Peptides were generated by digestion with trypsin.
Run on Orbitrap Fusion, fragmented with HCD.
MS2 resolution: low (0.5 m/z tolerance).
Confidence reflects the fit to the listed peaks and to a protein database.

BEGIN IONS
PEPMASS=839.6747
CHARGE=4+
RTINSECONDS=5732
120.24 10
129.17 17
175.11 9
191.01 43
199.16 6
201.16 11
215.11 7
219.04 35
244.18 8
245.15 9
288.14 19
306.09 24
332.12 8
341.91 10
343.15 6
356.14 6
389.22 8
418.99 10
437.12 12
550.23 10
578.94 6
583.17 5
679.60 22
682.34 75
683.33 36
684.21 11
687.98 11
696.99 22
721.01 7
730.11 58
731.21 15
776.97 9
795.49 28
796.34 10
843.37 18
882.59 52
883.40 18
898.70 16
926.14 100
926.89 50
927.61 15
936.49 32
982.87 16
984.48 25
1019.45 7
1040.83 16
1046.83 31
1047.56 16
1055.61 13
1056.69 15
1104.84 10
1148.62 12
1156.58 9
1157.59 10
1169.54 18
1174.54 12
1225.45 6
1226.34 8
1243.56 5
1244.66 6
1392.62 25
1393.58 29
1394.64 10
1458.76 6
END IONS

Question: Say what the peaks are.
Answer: 175.11 [y1 +R], 288.14 [y2 +L], 389.22 [y3 +T], 682.34 [y6 +PPV], 341.91 [y6²⁺], 984.48 [y9 +SSK], 1055.61 [y10 +A], 1156.58 [y11 +T], 578.94 [y11²⁺], 1243.56 [y12 +S], 679.60 [y13²⁺ +N], 1458.76 [y14 +T], 730.11 [y14²⁺], 795.49 [y15²⁺ +M], 882.59 [y17²⁺ +SS], 926.14 [y18²⁺ +S], 982.87 [y19²⁺ +I], 1104.84 [y21²⁺ +ED], 1169.54 [y22²⁺ +E], 1225.45 [y23²⁺ +L], 898.70 [y25³⁺ +DK], 936.49 [y26³⁺ +I], 1046.83 [y29³⁺ +SMI], 219.04 [b2 +AF], 306.09 [b3 +S], 437.12 [b4 +M], 550.23 [b5 +I], 332.12 [b6²⁺ +I], 1019.45 [b9 +DKL], 1148.62 [b10 +E], 1392.62 [b12 +ED], 696.99 [b12²⁺], 191.01 [a2], 683.33 [y6+i]

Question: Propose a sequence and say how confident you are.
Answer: AFSMIIDKLEEDISSSMTNSTASSKPPVTLR (confident, 99%)

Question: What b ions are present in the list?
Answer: b2, b3, b4, b5, b6, b9, b10 and b12.

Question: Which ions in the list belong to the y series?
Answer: y1, y2, y3, y6, y9, y10, y11, y12, y13, y14, y15, y17, y18, y19, y21, y22, y23, y25, y26 and y29.